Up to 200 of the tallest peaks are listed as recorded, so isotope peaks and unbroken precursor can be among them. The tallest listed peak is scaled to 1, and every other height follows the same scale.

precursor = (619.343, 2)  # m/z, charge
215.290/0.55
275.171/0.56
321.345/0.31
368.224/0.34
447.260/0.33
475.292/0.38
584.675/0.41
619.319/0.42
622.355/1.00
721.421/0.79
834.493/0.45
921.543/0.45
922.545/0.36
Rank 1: GSATSLVFK[Lactyl]QK - good, 85%; or none of these - speculative, 15%
PTMs: lactylation on K9
Chemical formula: C55H92N14O18
Intensity explained: 68%
Taxon: Homo sapiens
Order taken from the database: G1-T4, Q10-K11
Explained peaks: 622.36 y4+, 721.42 y5+, 275.17 y2+, 921.54 y7+, 834.49 y6+, 475.29 y3+, 922.55 y7+ isotope, 447.26 int VFK[Lactyl]

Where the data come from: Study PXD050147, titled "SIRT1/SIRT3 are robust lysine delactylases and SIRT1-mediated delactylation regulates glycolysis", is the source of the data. Origin (species): Homo sapiens. Sample conditions: strain: HepG2; material: cells; health: hepatoblastoma; genotype: SIRT1 knockout; extract: lysine lactylation peptide enrichment (pan anti-Kla). The digest was prepared with trypsin. Fragmentation: HCD; instrument: Q Exactive HF.